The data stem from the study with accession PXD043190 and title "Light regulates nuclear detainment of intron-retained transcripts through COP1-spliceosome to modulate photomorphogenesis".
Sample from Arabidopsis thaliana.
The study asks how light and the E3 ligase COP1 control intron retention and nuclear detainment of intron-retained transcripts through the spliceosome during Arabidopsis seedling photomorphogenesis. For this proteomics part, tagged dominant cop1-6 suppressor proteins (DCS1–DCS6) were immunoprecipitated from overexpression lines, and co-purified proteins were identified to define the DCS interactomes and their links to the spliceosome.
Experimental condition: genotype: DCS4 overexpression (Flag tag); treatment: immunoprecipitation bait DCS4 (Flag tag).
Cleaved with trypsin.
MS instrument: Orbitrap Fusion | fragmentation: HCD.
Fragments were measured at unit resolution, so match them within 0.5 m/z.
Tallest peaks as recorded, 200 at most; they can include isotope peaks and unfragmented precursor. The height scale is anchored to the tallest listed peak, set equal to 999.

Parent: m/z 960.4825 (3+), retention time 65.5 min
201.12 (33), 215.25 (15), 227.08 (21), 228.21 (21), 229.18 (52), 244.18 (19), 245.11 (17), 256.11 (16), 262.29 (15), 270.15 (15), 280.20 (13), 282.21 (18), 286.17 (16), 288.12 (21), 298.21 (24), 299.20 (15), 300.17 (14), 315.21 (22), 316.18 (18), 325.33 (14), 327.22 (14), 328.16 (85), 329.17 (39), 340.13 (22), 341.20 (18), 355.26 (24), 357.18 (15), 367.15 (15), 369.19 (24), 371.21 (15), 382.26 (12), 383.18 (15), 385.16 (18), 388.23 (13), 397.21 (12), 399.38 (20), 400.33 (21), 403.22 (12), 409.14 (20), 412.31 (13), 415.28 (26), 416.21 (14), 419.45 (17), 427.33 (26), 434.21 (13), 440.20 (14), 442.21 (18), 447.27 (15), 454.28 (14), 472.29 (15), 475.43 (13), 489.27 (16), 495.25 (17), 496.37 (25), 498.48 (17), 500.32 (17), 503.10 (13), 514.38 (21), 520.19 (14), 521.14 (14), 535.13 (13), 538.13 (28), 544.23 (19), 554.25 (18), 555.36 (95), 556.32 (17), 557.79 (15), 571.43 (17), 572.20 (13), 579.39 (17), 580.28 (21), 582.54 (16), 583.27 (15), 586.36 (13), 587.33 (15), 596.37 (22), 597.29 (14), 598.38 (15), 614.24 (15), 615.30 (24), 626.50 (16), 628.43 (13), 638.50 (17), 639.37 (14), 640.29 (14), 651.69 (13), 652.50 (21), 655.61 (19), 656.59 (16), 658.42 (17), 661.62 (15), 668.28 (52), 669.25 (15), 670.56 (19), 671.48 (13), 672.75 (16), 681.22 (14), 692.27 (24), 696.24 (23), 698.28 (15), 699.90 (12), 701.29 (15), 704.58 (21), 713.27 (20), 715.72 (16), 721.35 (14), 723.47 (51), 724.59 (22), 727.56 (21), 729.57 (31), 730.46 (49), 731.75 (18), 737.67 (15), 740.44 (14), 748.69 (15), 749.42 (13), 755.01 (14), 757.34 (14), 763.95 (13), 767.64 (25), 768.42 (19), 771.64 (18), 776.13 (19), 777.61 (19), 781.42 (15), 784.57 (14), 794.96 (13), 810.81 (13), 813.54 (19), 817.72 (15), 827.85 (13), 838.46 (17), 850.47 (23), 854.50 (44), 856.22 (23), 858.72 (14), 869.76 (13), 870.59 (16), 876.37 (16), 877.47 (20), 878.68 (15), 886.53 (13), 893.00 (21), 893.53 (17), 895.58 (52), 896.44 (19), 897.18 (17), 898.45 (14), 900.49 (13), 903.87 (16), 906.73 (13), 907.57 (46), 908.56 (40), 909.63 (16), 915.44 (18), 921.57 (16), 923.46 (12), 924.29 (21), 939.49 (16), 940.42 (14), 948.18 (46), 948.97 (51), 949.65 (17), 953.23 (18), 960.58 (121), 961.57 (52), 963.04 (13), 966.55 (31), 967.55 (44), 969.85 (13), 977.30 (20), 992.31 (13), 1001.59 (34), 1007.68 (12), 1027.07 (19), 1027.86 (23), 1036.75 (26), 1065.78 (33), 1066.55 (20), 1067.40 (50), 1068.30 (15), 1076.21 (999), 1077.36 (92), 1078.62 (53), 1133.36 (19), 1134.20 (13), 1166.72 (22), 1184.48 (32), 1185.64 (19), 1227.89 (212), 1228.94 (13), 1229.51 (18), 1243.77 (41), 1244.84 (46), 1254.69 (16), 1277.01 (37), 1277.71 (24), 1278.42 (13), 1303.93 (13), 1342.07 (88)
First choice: VVEVSTDPSAPSRPVDELFSVIPED(-h2o)GR
Confidence in the match: fair, 75%
Lower-ranked matches: VVEVSTDPSAPSRPVDELFSVIPE(-h2o)DGR [speculative, 10%]; something else [speculative, 15%]
Same sequence; the site is what is uncertain.
Identified fragments (best match): 555.36 (y5); 668.28 (y6); 767.64 (y7); 854.50 (y8); 1001.59 (y9); 1243.77 (y11); 729.57 (y13^2); 856.22 (y15^2); 948.18 (y17^2); 328.16 (b3); 427.33 (b4); 514.38 (b5); 615.30 (b6); 730.46 (b7); 496.37 (b5-H2O); 967.55 (b10-H2O); 556.32 (y5 isotope); 669.25 (y6 isotope)